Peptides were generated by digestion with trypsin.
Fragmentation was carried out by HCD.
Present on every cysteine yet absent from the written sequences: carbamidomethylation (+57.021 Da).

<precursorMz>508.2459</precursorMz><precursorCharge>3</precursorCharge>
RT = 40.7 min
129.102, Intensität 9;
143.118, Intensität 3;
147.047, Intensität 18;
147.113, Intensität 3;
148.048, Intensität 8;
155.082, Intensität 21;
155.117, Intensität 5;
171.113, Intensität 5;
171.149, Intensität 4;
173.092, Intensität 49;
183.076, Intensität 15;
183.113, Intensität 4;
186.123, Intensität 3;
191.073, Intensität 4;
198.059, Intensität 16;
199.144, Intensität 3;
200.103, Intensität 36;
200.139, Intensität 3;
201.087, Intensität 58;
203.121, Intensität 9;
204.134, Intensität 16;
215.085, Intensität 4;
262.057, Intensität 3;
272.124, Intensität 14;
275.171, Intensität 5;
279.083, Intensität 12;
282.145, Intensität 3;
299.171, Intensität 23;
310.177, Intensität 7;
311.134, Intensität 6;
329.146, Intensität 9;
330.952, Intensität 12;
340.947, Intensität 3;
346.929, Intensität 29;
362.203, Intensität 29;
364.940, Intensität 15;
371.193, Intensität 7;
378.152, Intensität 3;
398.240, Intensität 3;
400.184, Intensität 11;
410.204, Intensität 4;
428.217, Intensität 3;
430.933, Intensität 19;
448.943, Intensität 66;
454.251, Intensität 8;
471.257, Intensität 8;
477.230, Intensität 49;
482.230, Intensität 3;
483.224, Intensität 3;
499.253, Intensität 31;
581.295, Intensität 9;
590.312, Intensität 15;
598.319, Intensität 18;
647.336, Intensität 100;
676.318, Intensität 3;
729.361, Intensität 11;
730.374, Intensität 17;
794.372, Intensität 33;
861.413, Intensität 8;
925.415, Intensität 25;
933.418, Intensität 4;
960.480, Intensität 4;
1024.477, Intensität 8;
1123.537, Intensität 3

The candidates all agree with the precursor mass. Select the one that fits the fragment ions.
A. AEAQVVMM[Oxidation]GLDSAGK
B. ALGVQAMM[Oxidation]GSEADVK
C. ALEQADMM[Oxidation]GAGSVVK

The peptide is AEAQVVMM[Oxidation]GLDSAGK (A).

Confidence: 99%
Interpreted peaks: 129.102: y1-H2O, 143.118: int. GL-CO, 147.113: y1, 171.113: int. GL, 171.149: int. VV-CO, 173.092: a2, 183.076: b2-H2O, 186.123: y2-H2O, 199.144: int. VV, 200.103: int. AQ, 201.087: b2, 204.134: y2, 272.124: b3, 275.171: y3, 279.083: int. MM[Oxidation], 299.171: int. AQV, 311.134: int. EAQ-H2O, 329.146: int. EAQ, 362.203: y4, 378.152: int. VMM[Oxidation], 398.240: int. AQVV, 400.184: b4, 428.217: int. EAQV, 471.257: a5, 477.230: y5, 499.253: b5, 581.295: b6-NH3, 590.312: y6, 598.319: b6, 647.336: y7, 729.361: b7, 730.374: y8-CH4SO, 794.372: y8, 861.413: y9-CH4SO, 925.415: y9, 933.418: b9, 960.480: y10-CH4SO, 1024.477: y10